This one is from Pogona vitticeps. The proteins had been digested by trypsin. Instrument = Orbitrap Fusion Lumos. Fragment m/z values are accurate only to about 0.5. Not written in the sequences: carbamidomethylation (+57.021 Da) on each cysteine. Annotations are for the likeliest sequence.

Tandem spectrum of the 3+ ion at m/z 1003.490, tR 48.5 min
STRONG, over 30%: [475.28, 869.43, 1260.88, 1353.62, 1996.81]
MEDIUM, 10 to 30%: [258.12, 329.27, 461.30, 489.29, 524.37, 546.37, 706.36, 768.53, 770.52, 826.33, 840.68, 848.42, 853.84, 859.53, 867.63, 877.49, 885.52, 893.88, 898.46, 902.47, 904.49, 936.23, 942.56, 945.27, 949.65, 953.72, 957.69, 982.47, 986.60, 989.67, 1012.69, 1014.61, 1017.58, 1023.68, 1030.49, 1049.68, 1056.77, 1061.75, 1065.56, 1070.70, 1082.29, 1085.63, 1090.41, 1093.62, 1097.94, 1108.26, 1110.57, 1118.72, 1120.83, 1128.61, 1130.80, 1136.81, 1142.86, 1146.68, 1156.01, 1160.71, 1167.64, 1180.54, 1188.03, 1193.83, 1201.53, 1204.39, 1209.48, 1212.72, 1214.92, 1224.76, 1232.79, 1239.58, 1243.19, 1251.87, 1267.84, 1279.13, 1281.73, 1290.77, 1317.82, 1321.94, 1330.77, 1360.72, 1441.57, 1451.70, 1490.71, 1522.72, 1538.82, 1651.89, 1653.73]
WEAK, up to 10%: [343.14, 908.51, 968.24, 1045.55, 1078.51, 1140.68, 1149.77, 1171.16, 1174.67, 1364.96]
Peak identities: [(475.28, "y4"), (546.37, "y5"), (706.36, "y6"), (869.43, "y7"), (982.47, "y8"), (1110.57, "y9"), (1239.58, "y10"), (1353.62, "y11"), (1490.71, "y12"), (1653.73, "y13"), (1996.81, "y16"), (1260.88, "y21^2+"), (1360.72, "y23^2+"), (489.29, "b4"), (770.52, "b7"), (1012.69, "b9"), (885.52, "b15^2+"), (1070.70, "b18^2+"), (1267.84, "b21^2+"), (1061.75, "b18-18^2+"), (461.30, "a4")]
Likeliest peptide: KCSIPLANKPFVYHNEQIYCAPCAK
Probability: 0.99
Modified residues: only the fixed ones | Intensity explained: 34% | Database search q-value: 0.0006 | Protein match: Four and a half LIM domains protein 1 (FHL1, A0A6J0V5X6) | Position in protein: 271-295 | Protein's organism: Pogona vitticeps | Measured neutral mass: 3007.448 Da